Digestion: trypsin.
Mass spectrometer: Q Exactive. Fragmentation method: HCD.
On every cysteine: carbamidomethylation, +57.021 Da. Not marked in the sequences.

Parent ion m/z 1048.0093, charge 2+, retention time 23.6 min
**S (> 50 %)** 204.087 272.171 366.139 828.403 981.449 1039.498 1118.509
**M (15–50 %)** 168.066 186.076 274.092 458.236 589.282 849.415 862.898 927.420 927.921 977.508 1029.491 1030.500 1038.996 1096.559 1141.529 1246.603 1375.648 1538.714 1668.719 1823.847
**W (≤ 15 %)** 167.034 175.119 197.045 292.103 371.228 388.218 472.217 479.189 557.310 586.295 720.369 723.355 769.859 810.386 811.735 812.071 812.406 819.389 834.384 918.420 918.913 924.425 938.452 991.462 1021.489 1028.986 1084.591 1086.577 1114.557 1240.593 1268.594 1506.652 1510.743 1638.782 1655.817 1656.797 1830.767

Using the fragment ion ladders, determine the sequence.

The precursor appears at m/z 1048.0093 with charge 2+; its neutral mass is 2094.004 Da.

In the y series, reading runs from the C-terminus and begins at water plus a proton (19.018):
y1 175.119: +156.101 = R
y2 272.171: +97.052 = P
y? 458.236: +186.065 = a gap that could be W, or A + D, or E + G
y? 586.295: +128.059 = Q
y? 723.355: +137.060 = H
y? 810.386: +87.031 = S
y? 924.425: +114.039 = N
y? 981.449: +57.024 = G
y? 1118.509: +137.060 = H
y? 1246.603: +128.094 = K
y? 1375.648: +129.045 = E
y? 1538.714: +163.066 = Y
MH+ - last y ion: 556.30 = unidentified residues

The b series is read from the N-terminus and starts from a proton (1.007):
b? 371.228: +370.221 = unidentified residues
b? 557.310: +186.082 = W
b? 720.369: +163.059 = Y
b? 849.415: +129.046 = E
b? 977.508: +128.093 = K
b? 1823.847: +846.339 = unidentified residues
How far from the last b ion to MH+ minus water? 253.15 = a gap that could be P + R

The steps fix <gap 370.221>WYEKHGNSHQ<gap 186.065>PR, where a mass stands for residues that they leave open.

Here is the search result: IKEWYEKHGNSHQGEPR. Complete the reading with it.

370.221 = IKE (calculated 370.222)
186.065 = GE (calculated 186.064)
The whole peptide comes to 2094.003 Da, against 2094.004 measured.

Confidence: 0.99
Peak labels:
y(1)	175.119
y(2)	272.171
b(3)	371.228
y(4)	458.236
int EWY	479.189
b(4)	557.310
y(5)	586.295
b(5)	720.369
y(6)	723.355
y(13)²⁺	769.859
y(7)	810.386
b(13)²⁺	819.389
b(6)	849.415
y(14)²⁺	862.898
y(15)-H2O²⁺	918.420
y(15)-NH3²⁺	918.913
y(8)	924.425
y(15)²⁺	927.420
y(15)²⁺+i	927.921
b(7)	977.508
y(9)	981.449
y(16)²⁺	991.462
p-H2O²⁺	1038.996
p-NH3²⁺	1039.498
b(8)-H2O	1096.559
y(10)	1118.509
y(11)	1246.603
y(12)	1375.648
y(13)	1538.714
b(15)	1823.847